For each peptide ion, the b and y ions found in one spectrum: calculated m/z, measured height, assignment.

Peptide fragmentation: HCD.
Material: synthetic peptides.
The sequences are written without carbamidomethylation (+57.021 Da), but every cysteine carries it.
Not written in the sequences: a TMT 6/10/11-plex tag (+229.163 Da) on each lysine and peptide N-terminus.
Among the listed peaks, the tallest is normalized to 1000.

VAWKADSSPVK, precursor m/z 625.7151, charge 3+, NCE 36
mz=286.702 | I=30 | annotation=y3 2+
mz=329.239 | I=350 | annotation=b1
mz=376.276 | I=380 | annotation=y1
mz=400.276 | I=240 | annotation=b2
mz=472.310 | I=140 | annotation=b4 2+
mz=475.344 | I=40 | annotation=y2
mz=507.829 | I=70 | annotation=b5 2+
mz=565.342 | I=1000 | annotation=b6 2+
mz=572.397 | I=440 | annotation=y3
mz=586.355 | I=90 | annotation=b3
mz=608.858 | I=140 | annotation=b7 2+
mz=645.395 | I=110 | annotation=y8 2+
mz=652.374 | I=180 | annotation=b8 2+
mz=659.429 | I=120 | annotation=y4
mz=700.901 | I=20 | annotation=b9 2+
mz=738.435 | I=110 | annotation=y9 2+
mz=746.461 | I=500 | annotation=y5
mz=750.435 | I=40 | annotation=b10 2+
mz=773.953 | I=210 | annotation=y10 2+
mz=932.525 | I=80 | annotation=y7
mz=1129.677 | I=20 | annotation=b6
mz=1303.741 | I=10 | annotation=b8

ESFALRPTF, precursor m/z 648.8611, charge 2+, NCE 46
mz=166.086 | I=80 | annotation=y1
mz=267.134 | I=180 | annotation=y2
mz=359.213 | I=290 | annotation=b1
mz=364.187 | I=150 | annotation=y3
mz=446.245 | I=430 | annotation=b2
mz=467.271 | I=70 | annotation=b6 2+
mz=520.288 | I=60 | annotation=y4
mz=566.322 | I=50 | annotation=b8 2+
mz=593.313 | I=870 | annotation=b3
mz=633.372 | I=30 | annotation=y5
mz=664.350 | I=1000 | annotation=b4
mz=704.409 | I=80 | annotation=y6
mz=777.434 | I=220 | annotation=b5
mz=851.477 | I=40 | annotation=y7
mz=933.536 | I=20 | annotation=b6
mz=938.509 | I=130 | annotation=y8

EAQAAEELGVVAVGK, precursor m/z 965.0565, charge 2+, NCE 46
mz=359.213 | I=1000 | annotation=b1
mz=376.276 | I=240 | annotation=y1
mz=430.250 | I=670 | annotation=b2
mz=433.297 | I=450 | annotation=y2
mz=532.366 | I=180 | annotation=y3
mz=558.308 | I=990 | annotation=b3
mz=603.403 | I=160 | annotation=y4
mz=629.346 | I=640 | annotation=b4
mz=700.383 | I=410 | annotation=b5
mz=702.471 | I=70 | annotation=y5
mz=829.425 | I=400 | annotation=b6
mz=858.561 | I=30 | annotation=y7
mz=958.468 | I=350 | annotation=b7
mz=1071.552 | I=90 | annotation=b8
mz=1128.573 | I=170 | annotation=b9
mz=1227.642 | I=30 | annotation=b10

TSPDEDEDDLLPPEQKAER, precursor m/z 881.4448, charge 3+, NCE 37
mz=175.119 | I=100 | annotation=y1
mz=304.162 | I=10 | annotation=y2
mz=331.218 | I=110 | annotation=b1
mz=375.199 | I=20 | annotation=y3
mz=418.250 | I=220 | annotation=b2
mz=430.761 | I=60 | annotation=y5 2+
mz=495.283 | I=10 | annotation=y6 2+
mz=543.809 | I=120 | annotation=y7 2+
mz=592.335 | I=1000 | annotation=y8 2+
mz=630.330 | I=230 | annotation=b4
mz=648.877 | I=80 | annotation=y9 2+
mz=705.419 | I=70 | annotation=y10 2+
mz=732.457 | I=10 | annotation=y4
mz=759.372 | I=180 | annotation=b5
mz=762.933 | I=40 | annotation=y11 2+
mz=820.446 | I=10 | annotation=y12 2+
mz=860.515 | I=50 | annotation=y5
mz=874.399 | I=220 | annotation=b6
mz=884.968 | I=20 | annotation=y13 2+
mz=989.558 | I=20 | annotation=y6
mz=1003.442 | I=40 | annotation=b7
mz=1007.002 | I=20 | annotation=y15 2+
mz=1086.610 | I=150 | annotation=y7
mz=1113.042 | I=10 | annotation=y17 2+
mz=1118.469 | I=70 | annotation=b8
mz=1183.663 | I=600 | annotation=y8
mz=1233.496 | I=380 | annotation=b9
mz=1296.747 | I=30 | annotation=y9
mz=1346.580 | I=120 | annotation=b10
mz=1409.831 | I=10 | annotation=y10
mz=1459.664 | I=40 | annotation=b11

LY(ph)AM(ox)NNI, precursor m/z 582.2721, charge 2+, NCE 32
mz=132.102 | I=20 | annotation=y1
mz=246.145 | I=80 | annotation=y2
mz=343.254 | I=70 | annotation=b1
mz=586.284 | I=230 | annotation=b2
mz=657.321 | I=1000 | annotation=b3
mz=804.356 | I=500 | annotation=b4
mz=918.399 | I=150 | annotation=b5
mz=1032.442 | I=60 | annotation=b6

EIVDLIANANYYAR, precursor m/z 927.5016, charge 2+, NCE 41
mz=175.119 | I=490 | annotation=y1
mz=246.156 | I=80 | annotation=y2
mz=359.213 | I=1000 | annotation=b1
mz=409.219 | I=50 | annotation=y3
mz=472.297 | I=400 | annotation=b2
mz=571.365 | I=130 | annotation=b3
mz=572.283 | I=50 | annotation=y4
mz=686.392 | I=710 | annotation=b4
mz=757.363 | I=50 | annotation=y6
mz=799.476 | I=350 | annotation=b5
mz=871.406 | I=30 | annotation=y7
mz=912.560 | I=90 | annotation=b6
mz=942.443 | I=70 | annotation=y8
mz=983.597 | I=40 | annotation=b7
mz=1055.527 | I=40 | annotation=y9
mz=1168.611 | I=100 | annotation=y10
mz=1283.638 | I=20 | annotation=y11

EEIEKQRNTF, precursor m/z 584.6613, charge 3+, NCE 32
mz=166.086 | I=167 | annotation=y1
mz=267.134 | I=167 | annotation=y2
mz=359.213 | I=333 | annotation=b1
mz=488.255 | I=833 | annotation=b2
mz=511.801 | I=1000 | annotation=y6 2+
mz=544.324 | I=833 | annotation=b5 2+
mz=576.322 | I=167 | annotation=y7 2+
mz=601.339 | I=500 | annotation=b3
mz=608.353 | I=833 | annotation=b6 2+
mz=632.864 | I=833 | annotation=y8 2+
mz=697.385 | I=500 | annotation=y9 2+
mz=730.382 | I=500 | annotation=b4

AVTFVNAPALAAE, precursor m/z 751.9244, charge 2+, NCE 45
mz=148.060 | I=160 | annotation=y1
mz=219.098 | I=110 | annotation=y2
mz=301.207 | I=280 | annotation=b1
mz=400.276 | I=330 | annotation=b2
mz=501.323 | I=520 | annotation=b3
mz=648.392 | I=1000 | annotation=b4
mz=747.460 | I=460 | annotation=b5
mz=861.503 | I=350 | annotation=b6
mz=932.540 | I=180 | annotation=b7

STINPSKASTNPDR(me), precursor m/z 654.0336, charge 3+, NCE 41
mz=189.135 | I=1000 | annotation=y1
mz=317.202 | I=200 | annotation=b1
mz=401.214 | I=90 | annotation=y3
mz=418.250 | I=290 | annotation=b2
mz=531.334 | I=210 | annotation=b3
mz=593.863 | I=120 | annotation=b7 2+
mz=616.305 | I=40 | annotation=y5
mz=629.382 | I=120 | annotation=b8 2+
mz=645.377 | I=350 | annotation=b4
mz=658.362 | I=280 | annotation=y10 2+
mz=672.898 | I=80 | annotation=b9 2+
mz=703.337 | I=80 | annotation=y6
mz=715.383 | I=80 | annotation=y11 2+
mz=723.422 | I=30 | annotation=b10 2+
mz=771.925 | I=90 | annotation=y12 2+
mz=774.374 | I=120 | annotation=y7
mz=780.443 | I=160 | annotation=b11 2+
mz=822.449 | I=50 | annotation=y13 2+
mz=886.483 | I=130 | annotation=b13 2+
mz=1315.717 | I=70 | annotation=y10

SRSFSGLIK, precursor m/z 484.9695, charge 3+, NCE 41
mz=237.155 | I=190 | annotation=b2 2+
mz=245.184 | I=20 | annotation=y2 2+
mz=280.671 | I=60 | annotation=b3 2+
mz=317.202 | I=40 | annotation=b1
mz=354.206 | I=10 | annotation=b4 2+
mz=376.276 | I=1000 | annotation=y1
mz=397.722 | I=40 | annotation=b5 2+
mz=426.232 | I=220 | annotation=b6 2+
mz=473.303 | I=40 | annotation=b2
mz=482.774 | I=180 | annotation=b7 2+
mz=489.360 | I=720 | annotation=y2
mz=539.316 | I=70 | annotation=b8 2+
mz=560.335 | I=30 | annotation=b3
mz=568.853 | I=10 | annotation=y8 2+
mz=602.444 | I=110 | annotation=y3
mz=659.465 | I=190 | annotation=y4
mz=707.404 | I=20 | annotation=b4
mz=746.497 | I=150 | annotation=y5
mz=794.436 | I=20 | annotation=b5
mz=851.457 | I=190 | annotation=b6
mz=893.566 | I=50 | annotation=y6
mz=964.541 | I=190 | annotation=b7
mz=980.598 | I=40 | annotation=y7
mz=1077.625 | I=60 | annotation=b8